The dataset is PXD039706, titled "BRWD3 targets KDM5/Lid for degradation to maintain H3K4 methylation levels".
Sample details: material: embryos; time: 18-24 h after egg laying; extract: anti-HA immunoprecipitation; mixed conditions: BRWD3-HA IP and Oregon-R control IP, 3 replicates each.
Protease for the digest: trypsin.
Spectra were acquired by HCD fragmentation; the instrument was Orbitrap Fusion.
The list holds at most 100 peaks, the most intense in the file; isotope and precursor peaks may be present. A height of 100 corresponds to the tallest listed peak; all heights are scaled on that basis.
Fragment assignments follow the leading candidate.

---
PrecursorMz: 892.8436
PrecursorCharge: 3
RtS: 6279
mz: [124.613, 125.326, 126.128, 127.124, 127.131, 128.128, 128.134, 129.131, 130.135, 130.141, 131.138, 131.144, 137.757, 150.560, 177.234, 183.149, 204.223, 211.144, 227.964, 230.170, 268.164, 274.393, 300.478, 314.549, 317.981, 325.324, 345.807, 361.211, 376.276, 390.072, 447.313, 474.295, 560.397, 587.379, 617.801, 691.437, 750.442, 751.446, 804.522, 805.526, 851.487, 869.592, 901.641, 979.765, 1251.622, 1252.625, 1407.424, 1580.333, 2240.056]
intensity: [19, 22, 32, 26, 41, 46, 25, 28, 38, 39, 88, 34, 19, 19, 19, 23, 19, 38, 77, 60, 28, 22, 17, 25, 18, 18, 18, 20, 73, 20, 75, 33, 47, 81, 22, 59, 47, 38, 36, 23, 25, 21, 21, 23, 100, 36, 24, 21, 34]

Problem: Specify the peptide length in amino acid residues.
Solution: Peptide length = 20 residues.

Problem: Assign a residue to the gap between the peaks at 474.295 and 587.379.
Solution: The separation is 113.084, consistent with leucine or isoleucine (L/I) at residue mass 113.084.

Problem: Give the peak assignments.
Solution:
mz,ion
1251.622,b9
131.138,reporter
587.379,b3
447.313,y2
376.276,y1
230.170,tag ion
691.437,y4
750.442,b4
560.397,y3
128.128,reporter
127.131,reporter
130.141,reporter
751.446,b4 M+1
211.144,int. PL
130.135,reporter
1252.625,b9 M+1
804.522,y5
131.144,reporter
474.295,b2
126.128,reporter
129.131,reporter
268.164,int. PLG
127.124,reporter
128.134,reporter
851.487,b5
805.526,y5 M+1
183.149,int. PL-CO
361.211,b1

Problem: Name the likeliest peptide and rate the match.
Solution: (+229.16)-MIIYTNDGNPLGLQLLMLAK(+229.16)
Chance of being right: 0.99
Close rivals: -

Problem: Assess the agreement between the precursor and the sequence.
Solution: Compared with the calculated m/z (892.8459), the error amounts to -2.6 ppm.

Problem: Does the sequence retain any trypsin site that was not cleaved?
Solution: None present.

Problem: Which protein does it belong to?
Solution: Methionine--tRNA ligase, cytoplasmic (MetRS, A1ZBE9), residues 1 to 20.

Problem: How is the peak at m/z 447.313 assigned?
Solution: You are looking at y2 at m/z 447.313, which corresponds to the last 2 residues (AK), charge 1+.